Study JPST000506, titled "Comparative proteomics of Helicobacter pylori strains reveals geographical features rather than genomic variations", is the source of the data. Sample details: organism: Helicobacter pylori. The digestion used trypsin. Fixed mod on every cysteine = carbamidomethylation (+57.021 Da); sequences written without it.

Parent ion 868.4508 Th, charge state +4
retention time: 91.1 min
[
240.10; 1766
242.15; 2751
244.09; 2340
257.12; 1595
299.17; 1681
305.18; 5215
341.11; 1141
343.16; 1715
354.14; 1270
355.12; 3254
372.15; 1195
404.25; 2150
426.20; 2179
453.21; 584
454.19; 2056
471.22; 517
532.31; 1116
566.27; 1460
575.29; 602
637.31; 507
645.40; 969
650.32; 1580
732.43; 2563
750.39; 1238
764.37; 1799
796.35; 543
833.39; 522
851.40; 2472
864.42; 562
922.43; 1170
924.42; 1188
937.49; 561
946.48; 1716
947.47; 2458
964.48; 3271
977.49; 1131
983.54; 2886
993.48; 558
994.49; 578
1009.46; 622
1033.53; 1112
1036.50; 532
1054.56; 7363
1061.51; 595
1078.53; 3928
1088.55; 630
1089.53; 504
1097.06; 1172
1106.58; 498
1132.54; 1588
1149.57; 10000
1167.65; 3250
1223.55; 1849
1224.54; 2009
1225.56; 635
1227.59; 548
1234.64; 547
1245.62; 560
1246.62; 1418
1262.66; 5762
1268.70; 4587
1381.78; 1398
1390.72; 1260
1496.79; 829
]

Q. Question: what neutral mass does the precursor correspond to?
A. The calculation (m/z − 1.00728) × 4 returns 3469.774 Da.

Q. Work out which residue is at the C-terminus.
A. Lysine, i.e. K.

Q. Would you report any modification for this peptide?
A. The answer is no.

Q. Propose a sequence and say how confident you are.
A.
1) GVENIHNSINALQQDVQDNLTIANHSLQVSAK	99%

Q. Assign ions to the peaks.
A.
- int(LQ), 242.15
- int(EN), 244.09
- int(QQ), 257.12
- int(INA), 299.17
- y3, 305.18
- int(VEN), 343.16
- int(QQD), 372.15
- y4, 404.25
- b8^2, 426.20
- int(QQDV), 471.22
- y5, 532.31
- b11^2, 575.29
- y6, 645.40
- b6, 650.32
- y7, 732.43
- b7, 764.37
- b8-H2O, 833.39
- b8, 851.40
- b9-H2O, 946.48
- b9, 964.48
- y9, 983.54
- b19-H2O^2, 1036.50
- y10, 1054.56
- b10-NH3, 1061.51
- b10, 1078.53
- b11-NH3, 1132.54
- b11, 1149.57
- y11, 1167.65
- b12-NH3, 1245.62
- b12, 1262.66
- y12, 1268.70
- y13, 1381.78
- b13, 1390.72